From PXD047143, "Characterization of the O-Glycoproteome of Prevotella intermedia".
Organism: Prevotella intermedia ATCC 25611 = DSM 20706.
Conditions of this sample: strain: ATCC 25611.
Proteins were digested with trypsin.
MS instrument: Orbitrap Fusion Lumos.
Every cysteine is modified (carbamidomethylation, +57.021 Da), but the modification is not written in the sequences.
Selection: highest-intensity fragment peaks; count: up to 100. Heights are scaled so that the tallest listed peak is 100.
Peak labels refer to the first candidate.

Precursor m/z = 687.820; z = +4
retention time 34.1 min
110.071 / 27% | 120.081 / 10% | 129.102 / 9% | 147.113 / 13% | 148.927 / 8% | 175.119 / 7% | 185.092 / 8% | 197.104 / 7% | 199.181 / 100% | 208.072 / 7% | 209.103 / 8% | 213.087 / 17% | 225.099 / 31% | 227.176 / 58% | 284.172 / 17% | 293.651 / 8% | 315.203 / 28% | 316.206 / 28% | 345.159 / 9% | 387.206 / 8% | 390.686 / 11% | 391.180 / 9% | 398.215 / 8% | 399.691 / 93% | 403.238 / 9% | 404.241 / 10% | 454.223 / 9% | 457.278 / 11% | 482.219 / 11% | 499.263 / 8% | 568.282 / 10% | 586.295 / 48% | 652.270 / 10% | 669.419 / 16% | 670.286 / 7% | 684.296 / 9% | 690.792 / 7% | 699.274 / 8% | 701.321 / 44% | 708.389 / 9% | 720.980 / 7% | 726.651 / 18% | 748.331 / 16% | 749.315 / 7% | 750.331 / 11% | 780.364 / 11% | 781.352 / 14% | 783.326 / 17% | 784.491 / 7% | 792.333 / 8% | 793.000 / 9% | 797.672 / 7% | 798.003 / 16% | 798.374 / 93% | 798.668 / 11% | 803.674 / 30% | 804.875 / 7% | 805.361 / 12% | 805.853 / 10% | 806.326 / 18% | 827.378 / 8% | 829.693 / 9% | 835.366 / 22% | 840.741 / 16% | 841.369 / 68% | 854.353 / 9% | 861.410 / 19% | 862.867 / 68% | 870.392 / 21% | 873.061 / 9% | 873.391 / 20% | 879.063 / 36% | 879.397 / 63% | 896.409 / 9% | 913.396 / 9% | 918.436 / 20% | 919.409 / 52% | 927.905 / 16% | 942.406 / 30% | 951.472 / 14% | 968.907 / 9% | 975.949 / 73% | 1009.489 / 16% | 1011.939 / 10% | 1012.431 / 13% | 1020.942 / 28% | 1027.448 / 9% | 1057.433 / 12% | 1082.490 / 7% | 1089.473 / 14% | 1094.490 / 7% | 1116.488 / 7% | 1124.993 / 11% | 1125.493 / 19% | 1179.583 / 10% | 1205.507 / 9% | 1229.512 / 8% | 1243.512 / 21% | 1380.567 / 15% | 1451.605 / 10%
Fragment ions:
147.113 y1
284.172 y2
398.215 y3
499.263 y4
586.295 y5
293.651 y5^2
701.321 y6
798.374 y7
399.691 y7^2
913.396 y8
1027.448 y9
870.392 y15^2
927.905 y16^2
1020.942 y17^2
1089.473 y18^2
726.651 y18^3
1124.993 y19^2
750.331 y19^3
803.674 y20^3
841.369 y21^3
879.063 y22^3
227.176 b2
708.389 b6
1009.489 b8
861.410 b14^2
918.436 b15^2
975.949 b16^2
129.102 y1-H2O
568.282 y5-H2O
684.296 y6-NH3
780.364 y7-H2O
781.352 y7-NH3
390.686 y7-H2O^2
391.180 y7-NH3^2
1011.939 y17-H2O^2
1012.431 y17-NH3^2
199.181 a2
185.092 internal DP-CO
209.103 internal AH
213.087 internal DP
345.159 internal LCA
387.206 internal LLC
482.219 internal LCAH
652.270 internal PDSTNH
699.274 internal PWADND
110.071 immonium H
879.397 y22^3 M+1
1125.493 y19^2 M+1
Top candidate: ILLCAHWDSRPWADNDPDSTNHK
Estimated confidence: confident, 99%
Modified residues: only the fixed ones | Matched intensity: 62% | Backbone bonds with an ion: 17 of 22 | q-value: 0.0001 | Precursor neutral mass: 2747.251 Da | Stretches of unproven order: S9-D14